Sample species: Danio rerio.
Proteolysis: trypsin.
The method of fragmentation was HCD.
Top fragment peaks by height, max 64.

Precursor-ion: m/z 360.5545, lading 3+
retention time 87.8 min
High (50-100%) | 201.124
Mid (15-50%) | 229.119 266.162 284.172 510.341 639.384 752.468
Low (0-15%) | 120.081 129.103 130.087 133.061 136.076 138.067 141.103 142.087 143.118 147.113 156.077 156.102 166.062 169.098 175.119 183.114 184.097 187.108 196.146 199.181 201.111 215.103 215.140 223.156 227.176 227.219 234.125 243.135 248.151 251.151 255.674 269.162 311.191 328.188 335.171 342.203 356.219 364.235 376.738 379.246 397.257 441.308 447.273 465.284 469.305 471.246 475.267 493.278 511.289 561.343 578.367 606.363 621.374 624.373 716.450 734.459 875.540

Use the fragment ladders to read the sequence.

The precursor sits at m/z 360.5545 with charge 3+, so the neutral mass is 1078.642 Da.

y ions in order from the C-terminus, measured from water plus a proton (19.018):
y1 147.113: +128.095 = K
y2 284.172: +137.059 = H
y3 397.257: +113.085 = L/I
y4 510.341: +113.084 = L/I
y5 639.384: +129.043 = E
y6 752.468: +113.084 = L/I
Difference between MH+ and the last y ion: 327.18 = residues not identified by this step

b series, read from the N-terminus, starting from a proton (1.007):
b2 215.103: +214.096 = a gap, perhaps D + V
b3 328.188: +113.085 = L/I

These steps get as far as [214.096 Da]LLELLHK, leaving the gaps open. L = Leu or Ile.

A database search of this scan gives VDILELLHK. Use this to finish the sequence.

VD weighs 214.095, for the gap of 214.096.
The peptide's calculated mass is 1078.639 Da.

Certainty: 99%
What each peak is: 129.103 (y1-H2O), 130.087 (y1-NH3), 147.113 (y1), 187.108 (a2), 215.103 (b2), 255.674 (y4^2), 266.162 (y2-H2O), 284.172 (y2), 311.191 (y5-H2O^2), 328.188 (b3), 342.203 (internal DIL), 356.219 (internal ILE), 364.235 (internal LLH), 376.738 (y6^2), 379.246 (y3-H2O), 397.257 (y3), 469.305 (internal ILEL), 471.246 (internal DILE), 493.278 (internal ELLH), 510.341 (y4), 621.374 (y5-H2O), 639.384 (y5), 734.459 (y6-H2O), 752.468 (y6)